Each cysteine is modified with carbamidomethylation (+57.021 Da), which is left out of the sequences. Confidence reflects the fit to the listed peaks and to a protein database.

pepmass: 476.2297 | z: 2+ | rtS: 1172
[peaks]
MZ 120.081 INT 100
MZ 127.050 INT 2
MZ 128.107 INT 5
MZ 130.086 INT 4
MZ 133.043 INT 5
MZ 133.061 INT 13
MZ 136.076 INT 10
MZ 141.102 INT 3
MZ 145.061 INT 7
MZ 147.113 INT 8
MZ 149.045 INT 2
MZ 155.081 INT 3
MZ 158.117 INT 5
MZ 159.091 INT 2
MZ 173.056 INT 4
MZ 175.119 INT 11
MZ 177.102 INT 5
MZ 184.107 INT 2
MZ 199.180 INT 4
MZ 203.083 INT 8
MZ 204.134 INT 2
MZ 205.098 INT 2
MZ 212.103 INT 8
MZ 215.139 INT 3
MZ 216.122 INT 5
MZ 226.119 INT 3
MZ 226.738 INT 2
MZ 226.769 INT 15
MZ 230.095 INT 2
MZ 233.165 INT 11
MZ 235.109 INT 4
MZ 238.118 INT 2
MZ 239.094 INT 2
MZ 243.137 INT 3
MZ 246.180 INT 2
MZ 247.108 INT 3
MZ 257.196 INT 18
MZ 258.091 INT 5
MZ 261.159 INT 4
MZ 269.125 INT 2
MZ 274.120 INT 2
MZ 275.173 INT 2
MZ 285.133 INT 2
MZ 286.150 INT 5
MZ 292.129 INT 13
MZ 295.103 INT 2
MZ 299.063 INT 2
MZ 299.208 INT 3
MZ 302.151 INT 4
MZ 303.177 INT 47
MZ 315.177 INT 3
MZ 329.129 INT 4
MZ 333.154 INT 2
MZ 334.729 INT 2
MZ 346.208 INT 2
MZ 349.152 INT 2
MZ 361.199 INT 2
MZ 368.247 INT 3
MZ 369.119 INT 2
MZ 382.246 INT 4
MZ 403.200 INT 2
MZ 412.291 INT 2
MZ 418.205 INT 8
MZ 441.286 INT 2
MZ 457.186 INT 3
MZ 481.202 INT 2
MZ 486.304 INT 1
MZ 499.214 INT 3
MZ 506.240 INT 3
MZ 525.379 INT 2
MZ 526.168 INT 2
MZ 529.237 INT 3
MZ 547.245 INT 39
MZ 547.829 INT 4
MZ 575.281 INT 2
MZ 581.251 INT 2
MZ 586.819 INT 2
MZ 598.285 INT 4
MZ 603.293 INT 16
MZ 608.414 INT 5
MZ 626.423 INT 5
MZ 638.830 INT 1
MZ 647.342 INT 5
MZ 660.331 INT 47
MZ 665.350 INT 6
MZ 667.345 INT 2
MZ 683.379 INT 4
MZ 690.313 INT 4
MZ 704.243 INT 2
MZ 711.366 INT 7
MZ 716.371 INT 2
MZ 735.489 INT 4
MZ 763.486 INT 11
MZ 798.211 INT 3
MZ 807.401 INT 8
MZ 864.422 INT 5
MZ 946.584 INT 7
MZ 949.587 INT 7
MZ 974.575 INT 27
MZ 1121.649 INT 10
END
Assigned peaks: imm. F 120.081; b2-H2O 127.050; b2 145.061; y1 175.119; internal GF-CO 177.102; internal GF 205.098; internal FL-CO 233.165; internal FL 261.159; b3-H2O 274.120; y2-NH3 286.150; b3 292.129; y2 303.177; y3 418.205; y4-H2O 529.237; y4 547.245; y5 660.331; y6 807.401; y7 864.422
Likeliest peptide: SGFLEDQR
Match probability: 0.99
Modifications: none
Theoretical neutral mass: 950.4458 Da
Precursor mass error: -1.0 ppm
Backbone bonds with an ion: 7 of 7
Protein match: Snake venom 5'-nucleotidase (A0A1L8D667)
Location: 208-215
Observed mass: 950.445 Da

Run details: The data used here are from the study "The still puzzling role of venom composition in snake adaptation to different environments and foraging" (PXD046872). Enzyme used for proteolysis: trypsin. The experiment used Orbitrap Exploris 480 as its mass spectrometer.